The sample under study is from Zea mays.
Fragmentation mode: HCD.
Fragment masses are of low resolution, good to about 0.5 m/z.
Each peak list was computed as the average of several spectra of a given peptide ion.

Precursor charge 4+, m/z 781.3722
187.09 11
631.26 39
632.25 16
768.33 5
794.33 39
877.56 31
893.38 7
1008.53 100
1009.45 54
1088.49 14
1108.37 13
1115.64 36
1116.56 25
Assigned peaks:
mz,ion
1088.49,y10+
877.56,y15++
1008.53,y17++
1115.64,y19++
631.26,b5+
794.33,b6+
893.38,b7+
632.25,b5+ isotope
Best hit: RLDMDYVDVVYC[Carbamidomethyl]HRPDASTPVEETVR [0.60]